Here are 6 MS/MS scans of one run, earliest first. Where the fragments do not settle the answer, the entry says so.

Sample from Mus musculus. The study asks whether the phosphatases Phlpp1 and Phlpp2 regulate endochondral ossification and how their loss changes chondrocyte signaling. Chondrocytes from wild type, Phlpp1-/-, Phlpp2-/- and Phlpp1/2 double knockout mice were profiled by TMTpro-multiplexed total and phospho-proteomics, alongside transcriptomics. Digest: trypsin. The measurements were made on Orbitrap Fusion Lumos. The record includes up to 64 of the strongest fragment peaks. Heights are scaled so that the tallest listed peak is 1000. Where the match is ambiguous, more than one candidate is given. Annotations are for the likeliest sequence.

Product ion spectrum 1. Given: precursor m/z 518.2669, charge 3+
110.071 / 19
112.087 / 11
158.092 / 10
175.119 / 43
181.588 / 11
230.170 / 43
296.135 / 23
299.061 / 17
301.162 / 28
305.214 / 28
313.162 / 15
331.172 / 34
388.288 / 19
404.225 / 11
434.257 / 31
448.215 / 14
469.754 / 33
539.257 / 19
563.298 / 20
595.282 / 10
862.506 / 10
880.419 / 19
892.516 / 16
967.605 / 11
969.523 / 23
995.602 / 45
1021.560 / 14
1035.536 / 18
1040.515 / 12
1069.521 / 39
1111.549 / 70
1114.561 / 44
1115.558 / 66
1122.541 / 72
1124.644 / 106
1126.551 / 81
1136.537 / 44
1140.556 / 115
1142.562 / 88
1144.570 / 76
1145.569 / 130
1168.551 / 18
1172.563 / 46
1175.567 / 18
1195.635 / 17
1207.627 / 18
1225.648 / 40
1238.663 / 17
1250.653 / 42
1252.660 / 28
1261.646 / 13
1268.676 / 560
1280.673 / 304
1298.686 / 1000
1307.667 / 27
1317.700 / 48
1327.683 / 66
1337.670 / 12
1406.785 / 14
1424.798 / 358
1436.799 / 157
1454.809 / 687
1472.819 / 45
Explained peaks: 175.12 y1+ +R, 434.26 b1+ +(tmtpro)-E, 563.30 b2+ +E, 995.60 b3+ +K(tmtpro), 1124.64 b4+ +E, 158.09 y1-NH3+, 331.17 y3-H3PO4+, 892.52 y5-H3PO4+, 1021.56 y6-H3PO4+, 967.61 a3+, 112.09 R-NH3 immonium, 305.21 tag ion
ID: (tmtpro)-EEK(tmtpro)ESS(ph)R
Confidence: 0.65
Next best: (tmtpro)-EEK(tmtpro)ES(ph)SR (prob. 0.25)

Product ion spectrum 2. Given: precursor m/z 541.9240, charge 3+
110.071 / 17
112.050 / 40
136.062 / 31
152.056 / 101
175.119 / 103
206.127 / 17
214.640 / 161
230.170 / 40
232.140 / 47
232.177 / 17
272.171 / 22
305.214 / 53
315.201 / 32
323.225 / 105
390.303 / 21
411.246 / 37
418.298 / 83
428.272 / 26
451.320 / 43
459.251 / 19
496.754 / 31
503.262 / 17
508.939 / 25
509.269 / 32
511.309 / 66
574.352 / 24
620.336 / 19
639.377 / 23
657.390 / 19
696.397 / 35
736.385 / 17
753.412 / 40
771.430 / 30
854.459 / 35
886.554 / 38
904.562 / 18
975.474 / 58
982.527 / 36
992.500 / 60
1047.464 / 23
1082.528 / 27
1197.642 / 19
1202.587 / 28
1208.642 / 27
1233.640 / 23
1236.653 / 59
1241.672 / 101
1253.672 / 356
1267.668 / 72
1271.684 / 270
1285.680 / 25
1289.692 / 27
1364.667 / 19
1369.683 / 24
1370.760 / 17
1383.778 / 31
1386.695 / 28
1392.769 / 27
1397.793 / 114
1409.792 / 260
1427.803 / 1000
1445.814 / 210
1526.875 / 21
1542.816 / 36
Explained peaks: 175.12 y1+ +R, 428.27 y3+ +PR, 214.64 y3++, 418.30 b1+ +(tmtpro)-L, 411.25 y3-NH3+, 206.13 y3-NH3++, 511.31 y4-H3PO4+, 639.38 y5-H3PO4+, 696.40 y6-H3PO4+, 753.41 y7-H3PO4+, 854.46 y8-H3PO4+, 574.35 b3-H3PO4+, 390.30 a1+, 509.27 p-H3PO4+++, 305.21 tag ion
ID: (tmtpro)-LSS(ph)TGGQT(ph)PRR
Confidence: 0.50
Next best: (tmtpro)-LS(ph)STGGQT(ph)PRR (prob. 0.45)

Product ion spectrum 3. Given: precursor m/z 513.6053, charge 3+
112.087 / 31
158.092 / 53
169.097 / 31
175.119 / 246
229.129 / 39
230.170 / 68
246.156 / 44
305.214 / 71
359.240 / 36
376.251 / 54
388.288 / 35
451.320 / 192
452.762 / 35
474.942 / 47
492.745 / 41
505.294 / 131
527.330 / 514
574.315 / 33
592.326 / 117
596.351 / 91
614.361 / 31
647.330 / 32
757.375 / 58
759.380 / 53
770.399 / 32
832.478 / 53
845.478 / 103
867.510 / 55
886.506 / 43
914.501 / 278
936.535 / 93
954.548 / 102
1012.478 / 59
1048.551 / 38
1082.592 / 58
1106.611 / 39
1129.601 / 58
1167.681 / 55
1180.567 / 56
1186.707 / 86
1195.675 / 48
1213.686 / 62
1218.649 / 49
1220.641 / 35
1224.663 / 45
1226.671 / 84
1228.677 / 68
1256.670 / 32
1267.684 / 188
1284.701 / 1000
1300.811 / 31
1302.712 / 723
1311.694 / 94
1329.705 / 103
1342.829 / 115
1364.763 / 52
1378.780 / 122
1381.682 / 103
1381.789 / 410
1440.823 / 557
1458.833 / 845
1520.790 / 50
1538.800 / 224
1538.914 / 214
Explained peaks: 175.12 y1+ +R, 246.16 y2+ +A, 359.24 y3+ +L, 527.33 y5+ +PA, 376.25 b1+ +(tmtpro)-A, 505.29 b2+ +E, 592.33 b3+ +S, 845.48 b5+ +PR, 1012.48 b6+ +S(ph), 1180.57 b8+ +PA, 647.33 b9++ +L, 158.09 y1-NH3+, 229.13 y2-NH3+, 596.35 y6-H3PO4+, 936.54 y9-H3PO4+, 574.32 b3-H2O+, 914.50 b6-H3PO4+, 1082.59 b8-H3PO4+, 1195.68 b9-H3PO4+, 1538.80 p+, 112.09 R-NH3 immonium, 305.21 tag ion
ID: (tmtpro)-AESPRS(ph)PALAR
Confidence: 0.95
Next best: n/a
Theoretical neutral mass: 1537.7938 Da | Bond coverage: 8 of 10

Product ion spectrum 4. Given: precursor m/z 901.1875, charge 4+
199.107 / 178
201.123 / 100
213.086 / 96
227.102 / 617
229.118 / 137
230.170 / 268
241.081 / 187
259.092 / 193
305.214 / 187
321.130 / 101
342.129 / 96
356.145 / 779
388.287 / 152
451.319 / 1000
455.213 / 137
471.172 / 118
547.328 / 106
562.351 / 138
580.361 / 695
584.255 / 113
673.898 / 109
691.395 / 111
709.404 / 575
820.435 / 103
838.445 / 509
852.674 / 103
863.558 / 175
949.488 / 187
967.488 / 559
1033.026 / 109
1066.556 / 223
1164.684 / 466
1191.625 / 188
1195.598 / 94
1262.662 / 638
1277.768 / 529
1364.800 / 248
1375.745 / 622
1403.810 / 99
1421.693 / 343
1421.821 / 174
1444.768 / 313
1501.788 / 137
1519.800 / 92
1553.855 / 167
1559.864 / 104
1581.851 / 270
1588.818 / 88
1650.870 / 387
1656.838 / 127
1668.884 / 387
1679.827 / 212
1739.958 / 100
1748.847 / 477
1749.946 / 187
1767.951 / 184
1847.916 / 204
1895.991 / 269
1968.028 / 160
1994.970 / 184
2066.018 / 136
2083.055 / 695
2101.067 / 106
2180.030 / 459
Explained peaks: 451.32 y1+ +K(tmtpro), 580.36 y2+ +E, 709.40 y3+ +E, 838.45 y4+ +E, 967.49 y5+ +E, 1066.56 y6+ +V, 1195.60 y7+ +E, 1421.69 y9+ +PE, 1191.63 b5+, 1262.66 b6+ +A, 1375.75 b7+ +L, 1519.80 b9+ +SG, 1679.83 b10+ +C(cam), 1994.97 b13+ +SVE, 2066.02 b14+ +A, 562.35 y2-H2O+, 691.40 y3-H2O+, 820.44 y4-H2O+, 863.56 b3-H3PO4+, 547.33 b5-H3PO4++, 1164.68 b6-H3PO4+, 1277.77 b7-H3PO4+, 1364.80 b8-H3PO4+, 1444.77 b8-H2O+, 1421.82 b9-H3PO4+, 1501.79 b9-H2O+, 1581.85 b10-H3PO4+, 1668.88 b11-H3PO4+, 1748.85 b11-H2O+, 1767.95 b12-H3PO4+, 1847.92 b12-H2O+, 1968.03 b14-H3PO4+, 2083.06 b15-H3PO4+, 199.11 internal PE-CO, 201.12 internal LS, 213.09 internal DP, 227.10 internal PE, 229.12 internal VE, 241.08 internal EE-H2O, 259.09 internal EE, 342.13 internal DPE, 356.15 internal PEE, 455.21 internal PEEV, 471.17 internal DPEE, 584.26 internal PEEVE, 305.21 tag ion
ID: (tmtpro)-K(tmtpro)GS(ph)TEALSGC(cam)SVEADPEEVEEEEK(tmtpro)
Confidence: 0.85
Next best: (tmtpro)-K(tmtpro)GST(ph)EALSGC(cam)SVEADPEEVEEEEK(tmtpro) (prob. 0.15)
Theoretical neutral mass: 3600.7212 Da | Bond coverage: 15 of 23

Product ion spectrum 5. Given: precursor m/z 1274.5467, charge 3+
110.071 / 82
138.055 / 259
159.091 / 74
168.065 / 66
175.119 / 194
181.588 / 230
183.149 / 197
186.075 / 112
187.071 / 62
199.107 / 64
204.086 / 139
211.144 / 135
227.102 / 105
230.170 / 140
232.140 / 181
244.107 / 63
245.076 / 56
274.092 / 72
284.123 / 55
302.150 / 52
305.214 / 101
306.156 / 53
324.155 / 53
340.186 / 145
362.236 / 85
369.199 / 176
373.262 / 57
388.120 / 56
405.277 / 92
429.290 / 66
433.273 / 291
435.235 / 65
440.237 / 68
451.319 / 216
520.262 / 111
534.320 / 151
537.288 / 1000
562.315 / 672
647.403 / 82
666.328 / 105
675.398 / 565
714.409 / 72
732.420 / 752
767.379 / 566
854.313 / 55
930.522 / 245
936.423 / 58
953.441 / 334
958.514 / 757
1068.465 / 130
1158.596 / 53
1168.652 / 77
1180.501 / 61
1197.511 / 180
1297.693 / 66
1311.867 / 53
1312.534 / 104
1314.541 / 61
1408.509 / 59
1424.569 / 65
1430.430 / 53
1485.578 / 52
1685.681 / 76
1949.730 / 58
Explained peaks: 175.12 y1+ +R, 232.14 y2+ +G, 369.20 y3+ +H, 440.24 y4+ +A, 537.29 y5+ +P, 666.33 y6+ +E, 767.38 y7+ +T, 953.44 y9+ +AD, 1068.47 y10+ +D, 1197.51 y11+ +E, 1312.53 y12+ +D, 362.24 b1+ +(tmtpro)-G, 433.27 b2+ +A, 562.32 b3+ +E, 675.40 b4+ +L, 732.42 b5+ +G, 958.51 b7+ +PE, 1168.65 b9+ +PL, 1297.69 b10+ +E, 520.26 y5-NH3+, 936.42 y9-NH3+, 714.41 b5-H2O+, 405.28 a2+, 534.32 a3+, 647.40 a4+, 930.52 a7+, 183.15 internal PL-CO, 187.07 internal DA, 199.11 internal PE-CO, 211.14 internal PL, 227.10 internal PE, 244.11 internal GW, 245.08 internal ED, 284.12 internal GPE, 306.16 internal PAH, 324.16 internal PEP, 340.19 internal EPL, 110.07 H immonium, 159.09 W immonium, 305.21 tag ion
ID: (tmtpro)-GAELGPEPLELS(ph)DSGDDAGWEDEDADTEPAHGR
Confidence: 0.60
Next best: (tmtpro)-GAELGPEPLELSDS(ph)GDDAGWEDEDADTEPAHGR (prob. 0.40)

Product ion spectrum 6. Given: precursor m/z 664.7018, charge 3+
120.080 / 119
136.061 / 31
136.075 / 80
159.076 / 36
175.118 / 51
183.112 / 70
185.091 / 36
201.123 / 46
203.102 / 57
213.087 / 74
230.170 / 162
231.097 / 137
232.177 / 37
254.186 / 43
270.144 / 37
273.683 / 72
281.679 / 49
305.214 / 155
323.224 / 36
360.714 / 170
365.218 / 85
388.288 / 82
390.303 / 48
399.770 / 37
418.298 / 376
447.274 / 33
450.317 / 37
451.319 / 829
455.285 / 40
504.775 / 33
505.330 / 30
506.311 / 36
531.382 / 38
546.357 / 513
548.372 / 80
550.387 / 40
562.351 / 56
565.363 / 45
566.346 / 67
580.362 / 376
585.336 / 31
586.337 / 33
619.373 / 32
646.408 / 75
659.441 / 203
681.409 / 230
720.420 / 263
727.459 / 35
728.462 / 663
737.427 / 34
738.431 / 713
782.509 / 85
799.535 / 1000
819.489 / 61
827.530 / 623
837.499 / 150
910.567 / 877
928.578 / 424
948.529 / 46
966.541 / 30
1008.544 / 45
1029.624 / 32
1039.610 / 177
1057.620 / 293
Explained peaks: 451.32 y1+ +K(tmtpro), 580.36 y2+ +E, 681.41 y3+ +T, 738.43 y4+ +G, 837.50 y5+ +V, 966.54 y6+ +E, 418.30 b1+ +(tmtpro)-L, 546.36 b2+ +Q, 659.44 b3+ +L, 562.35 y2-H2O+, 281.68 y2-H2O++, 720.42 y4-H2O+, 360.71 y4-H2O++, 819.49 y5-H2O+, 948.53 y6-H2O+, 728.46 b4-H3PO4+, 827.53 b5-H3PO4+, 928.58 b6-H3PO4+, 1008.54 b6-H2O+, 1057.62 b7-H3PO4+, 390.30 a1+, 159.08 internal GT, 183.11 internal VT-H2O, 201.12 internal VT, 203.10 internal TE-CO, 213.09 internal TE-H2O, 231.10 internal TE, 305.21 tag ion
ID: (tmtpro)-LQLS(ph)VTEVGTEK(tmtpro)
Confidence: 0.99
Next best: n/a
Theoretical neutral mass: 1991.0837 Da | Bond coverage: 9 of 11